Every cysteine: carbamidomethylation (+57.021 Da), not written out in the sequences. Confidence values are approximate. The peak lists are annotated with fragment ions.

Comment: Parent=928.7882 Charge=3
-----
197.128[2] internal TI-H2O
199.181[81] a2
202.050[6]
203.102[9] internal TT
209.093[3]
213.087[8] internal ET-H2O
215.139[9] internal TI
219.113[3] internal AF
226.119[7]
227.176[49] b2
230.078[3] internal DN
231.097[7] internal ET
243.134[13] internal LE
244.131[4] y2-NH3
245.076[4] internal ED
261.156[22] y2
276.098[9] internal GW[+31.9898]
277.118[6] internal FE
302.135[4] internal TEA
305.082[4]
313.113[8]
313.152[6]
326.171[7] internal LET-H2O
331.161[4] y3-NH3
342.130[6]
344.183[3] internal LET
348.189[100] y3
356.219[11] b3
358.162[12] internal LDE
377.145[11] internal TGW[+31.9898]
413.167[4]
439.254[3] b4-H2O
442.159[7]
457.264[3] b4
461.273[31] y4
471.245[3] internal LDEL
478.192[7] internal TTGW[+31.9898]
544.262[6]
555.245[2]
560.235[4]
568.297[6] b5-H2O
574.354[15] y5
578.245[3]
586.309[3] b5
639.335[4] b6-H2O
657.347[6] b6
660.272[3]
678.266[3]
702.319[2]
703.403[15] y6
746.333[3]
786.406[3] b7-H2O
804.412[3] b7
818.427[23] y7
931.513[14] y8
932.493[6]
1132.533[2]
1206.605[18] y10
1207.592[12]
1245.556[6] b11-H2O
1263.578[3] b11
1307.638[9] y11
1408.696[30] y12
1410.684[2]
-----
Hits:
- LLETEAFEDNTITTGW[+31.9898]LDELISNK (fairly confident)
Elemental formula: C122H190N28O46; Share of listed intensity explained: 86%; Bond coverage: 17 of 23; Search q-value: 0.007; Protein's organism: Sordaria macrospora; Precursor neutral mass: 2783.343 Da; Residues whose order the peaks leave open: E8-T11, G15-W16, N23-K24

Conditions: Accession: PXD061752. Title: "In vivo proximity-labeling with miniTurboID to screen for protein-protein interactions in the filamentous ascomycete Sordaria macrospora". The sample under study is from Sordaria macrospora. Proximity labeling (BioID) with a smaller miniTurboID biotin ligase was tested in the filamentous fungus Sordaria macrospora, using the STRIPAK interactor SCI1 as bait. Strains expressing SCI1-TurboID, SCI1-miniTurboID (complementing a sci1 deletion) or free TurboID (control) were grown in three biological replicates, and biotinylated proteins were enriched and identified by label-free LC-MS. Recorded for this sample: material: mycelium, biotin affinity-enriched proteins; medium: Biomalt maize medium. Proteins were digested with trypsin. For these measurements the instrument was Q Exactive HF. Fragment peaks have been charge-reduced to 1+ wherever their charge could be determined.